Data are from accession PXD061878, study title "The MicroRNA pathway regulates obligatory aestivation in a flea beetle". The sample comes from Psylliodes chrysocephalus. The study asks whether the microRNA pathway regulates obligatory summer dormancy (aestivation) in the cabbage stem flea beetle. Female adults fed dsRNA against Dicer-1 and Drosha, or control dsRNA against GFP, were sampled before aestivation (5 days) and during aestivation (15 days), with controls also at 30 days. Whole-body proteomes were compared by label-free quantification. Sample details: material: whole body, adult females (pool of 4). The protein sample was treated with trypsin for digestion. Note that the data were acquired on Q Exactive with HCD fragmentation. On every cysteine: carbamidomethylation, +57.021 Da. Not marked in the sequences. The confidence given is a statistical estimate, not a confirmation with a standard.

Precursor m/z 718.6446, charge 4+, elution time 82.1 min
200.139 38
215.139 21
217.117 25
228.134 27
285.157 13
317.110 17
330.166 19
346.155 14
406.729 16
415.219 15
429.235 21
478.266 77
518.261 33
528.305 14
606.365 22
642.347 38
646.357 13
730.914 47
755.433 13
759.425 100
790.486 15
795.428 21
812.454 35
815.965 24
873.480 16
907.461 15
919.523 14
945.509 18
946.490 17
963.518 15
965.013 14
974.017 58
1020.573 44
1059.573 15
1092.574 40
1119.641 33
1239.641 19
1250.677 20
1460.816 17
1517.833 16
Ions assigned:
- 478.266: y4
- 606.365: y5 +K
- 790.486: y7 +AL
- 919.523: y8 +E
- 1020.573: y9 +T
- 1119.641: y10 +V
- 1250.677: y11 +M
- 1460.816: y13 +PL
- 730.914: y13^2+
- 1517.833: y14 +G
- 759.425: y14^2+
- 815.965: y15^2+ +L
- 873.480: y16^2+ +D
- 945.509: y18^2+ +GS
- 974.017: y19^2+ +G
- 215.139: b2 +IT
- 330.166: b3 +D
- 429.235: b4 +V
- 528.305: b5 +V
- 642.347: b6 +N
- 755.433: b7 +I
- 812.454: b8 +G
- 217.117: y2-17
- 965.013: y19-18^2+
- 795.428: b8-17
- 200.139: internal NI-28
- 228.134: internal NI
- 285.157: internal NIG
- 317.110: internal GGSD
- 415.219: internal TDVV
What it could be: {"ITDVVNIGIGGSDLGPLMVTEALKPFSK": 0.99}
Mods: none | Chemical formula: C129H215N31O40S | Theoretical neutral mass: 2870.5463 Da | Explained intensity: 81% | Backbone bonds with an ion: 20 of 27 | Species: Psylliodes chrysocephalus | Measured neutral mass: 2870.549 Da | Residues whose order the peaks leave open: I1-T2, G11-S12, P16-L17, A22-L23, P25-K28